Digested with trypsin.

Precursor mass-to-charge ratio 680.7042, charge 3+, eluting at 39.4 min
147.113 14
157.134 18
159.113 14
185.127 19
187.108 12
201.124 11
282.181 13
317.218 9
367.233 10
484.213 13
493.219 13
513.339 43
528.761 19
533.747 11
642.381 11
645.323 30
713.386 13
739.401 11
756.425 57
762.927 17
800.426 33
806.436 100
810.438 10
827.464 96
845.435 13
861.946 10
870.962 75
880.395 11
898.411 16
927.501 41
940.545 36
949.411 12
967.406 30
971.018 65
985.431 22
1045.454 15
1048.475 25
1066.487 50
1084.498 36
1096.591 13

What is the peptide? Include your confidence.
* VSLESVIRPVDSLPDNTAK [firm]

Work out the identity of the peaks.
- 147.113: y1
- 159.113: a2
- 187.108: b2
- 201.124: y2-NH3
- 282.181: b3-H2O
- 645.323: y6
- 713.386: y13²⁺
- 762.927: y14²⁺
- 806.436: y15²⁺
- 845.435: y8
- 861.946: y16-H2O²⁺
- 870.962: y16²⁺
- 927.501: y17²⁺
- 971.018: y18²⁺

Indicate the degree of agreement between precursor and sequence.
The computed m/z is 680.7039; the error is therefore +0.4 ppm.

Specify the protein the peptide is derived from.
Amine oxidase (AT9943_LOCUS9240, A0A7G2EJF8), residues 45 to 63.

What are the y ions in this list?
y1, y6, y8, y13, y14, y15, y16, y17 and y18.

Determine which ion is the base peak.
m/z: 806.436 | Ion: y15²⁺ | Description: the last 15 residues (SVIRPVDSLPDNTAK), charge 2+